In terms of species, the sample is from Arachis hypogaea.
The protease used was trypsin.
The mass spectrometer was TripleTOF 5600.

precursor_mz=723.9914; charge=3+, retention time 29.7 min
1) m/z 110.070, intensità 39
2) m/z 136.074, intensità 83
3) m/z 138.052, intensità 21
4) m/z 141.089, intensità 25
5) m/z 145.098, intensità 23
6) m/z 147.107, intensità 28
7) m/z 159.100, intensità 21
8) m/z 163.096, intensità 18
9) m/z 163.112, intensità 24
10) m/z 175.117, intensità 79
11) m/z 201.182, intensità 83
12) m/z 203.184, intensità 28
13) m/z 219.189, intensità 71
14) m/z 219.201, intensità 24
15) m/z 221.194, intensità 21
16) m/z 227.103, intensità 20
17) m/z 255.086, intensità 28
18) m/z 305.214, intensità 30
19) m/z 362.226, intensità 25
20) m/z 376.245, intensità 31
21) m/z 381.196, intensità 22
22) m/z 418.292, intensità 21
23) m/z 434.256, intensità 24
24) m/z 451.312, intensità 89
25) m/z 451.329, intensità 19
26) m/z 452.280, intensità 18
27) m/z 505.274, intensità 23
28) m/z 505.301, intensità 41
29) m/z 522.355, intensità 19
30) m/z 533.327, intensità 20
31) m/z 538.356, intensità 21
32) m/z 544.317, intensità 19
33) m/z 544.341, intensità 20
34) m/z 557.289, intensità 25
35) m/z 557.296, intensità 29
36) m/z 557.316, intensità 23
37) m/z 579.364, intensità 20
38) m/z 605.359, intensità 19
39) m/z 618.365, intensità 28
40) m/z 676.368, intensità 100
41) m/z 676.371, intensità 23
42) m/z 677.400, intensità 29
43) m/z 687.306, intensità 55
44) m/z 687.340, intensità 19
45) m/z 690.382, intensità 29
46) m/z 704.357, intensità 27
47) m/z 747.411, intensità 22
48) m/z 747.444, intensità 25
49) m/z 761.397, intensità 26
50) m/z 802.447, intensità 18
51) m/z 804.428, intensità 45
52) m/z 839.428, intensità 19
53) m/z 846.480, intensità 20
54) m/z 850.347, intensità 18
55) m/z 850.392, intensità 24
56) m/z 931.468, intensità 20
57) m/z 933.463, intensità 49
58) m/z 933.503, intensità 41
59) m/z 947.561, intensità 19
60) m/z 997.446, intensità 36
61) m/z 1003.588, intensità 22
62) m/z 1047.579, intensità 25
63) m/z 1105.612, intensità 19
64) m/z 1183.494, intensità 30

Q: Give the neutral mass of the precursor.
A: Computed: 2168.952 Da. Method: (m/z − 1.00728) × 3.

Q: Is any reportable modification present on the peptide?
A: Yes, report an iTRAQ 8-plex tag on the N-terminus.

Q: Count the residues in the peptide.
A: It contains 15 residues.

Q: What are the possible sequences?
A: [iTRAQ8plex]-HDFGPEGEFYSFYDR - 99%

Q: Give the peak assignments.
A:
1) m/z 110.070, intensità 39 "immonium H"
2) m/z 136.074, intensità 83 "immonium Y"
3) m/z 138.052, intensità 21 "n/a"
4) m/z 141.089, intensità 25 "n/a"
5) m/z 145.098, intensità 23 "n/a"
6) m/z 147.107, intensità 28 "n/a"
7) m/z 159.100, intensità 21 "n/a"
8) m/z 163.096, intensità 18 "n/a"
9) m/z 163.112, intensità 24 "n/a"
10) m/z 175.117, intensità 79 "y1"
11) m/z 201.182, intensità 83 "n/a"
12) m/z 203.184, intensità 28 "n/a"
13) m/z 219.189, intensità 71 "n/a"
14) m/z 219.201, intensità 24 "n/a"
15) m/z 221.194, intensità 21 "n/a"
16) m/z 227.103, intensità 20 "y3²⁺"
17) m/z 255.086, intensità 28 "n/a"
18) m/z 305.214, intensità 30 "intact tag"
19) m/z 362.226, intensità 25 "n/a"
20) m/z 376.245, intensità 31 "n/a"
21) m/z 381.196, intensità 22 "b4²⁺"
22) m/z 418.292, intensità 21 "n/a"
23) m/z 434.256, intensità 24 "n/a"
24) m/z 451.312, intensità 89 "n/a"
25) m/z 451.329, intensità 19 "n/a"
26) m/z 452.280, intensità 18 "n/a"
27) m/z 505.274, intensità 23 "n/a"
28) m/z 505.301, intensità 41 "n/a"
29) m/z 522.355, intensità 19 "n/a"
30) m/z 533.327, intensità 20 "n/a"
31) m/z 538.356, intensità 21 "n/a"
32) m/z 544.317, intensità 19 "n/a"
33) m/z 544.341, intensità 20 "n/a"
34) m/z 557.289, intensità 25 "n/a"
35) m/z 557.296, intensità 29 "b2"
36) m/z 557.316, intensità 23 "n/a"
37) m/z 579.364, intensità 20 "n/a"
38) m/z 605.359, intensità 19 "n/a"
39) m/z 618.365, intensità 28 "n/a"
40) m/z 676.368, intensità 100 "n/a"
41) m/z 676.371, intensità 23 "a3"
42) m/z 677.400, intensità 29 "n/a"
43) m/z 687.306, intensità 55 "y5"
44) m/z 687.340, intensità 19 "n/a"
45) m/z 690.382, intensità 29 "n/a"
46) m/z 704.357, intensità 27 "b3"
47) m/z 747.411, intensità 22 "n/a"
48) m/z 747.444, intensità 25 "n/a"
49) m/z 761.397, intensità 26 "b4"
50) m/z 802.447, intensità 18 "n/a"
51) m/z 804.428, intensità 45 "n/a"
52) m/z 839.428, intensità 19 "n/a"
53) m/z 846.480, intensità 20 "n/a"
54) m/z 850.347, intensità 18 "n/a"
55) m/z 850.392, intensità 24 "b12-H2O²⁺"
56) m/z 931.468, intensità 20 "n/a"
57) m/z 933.463, intensità 49 "n/a"
58) m/z 933.503, intensità 41 "n/a"
59) m/z 947.561, intensità 19 "n/a"
60) m/z 997.446, intensità 36 "y7"
61) m/z 1003.588, intensità 22 "n/a"
62) m/z 1047.579, intensità 25 "n/a"
63) m/z 1105.612, intensità 19 "n/a"
64) m/z 1183.494, intensità 30 "y9"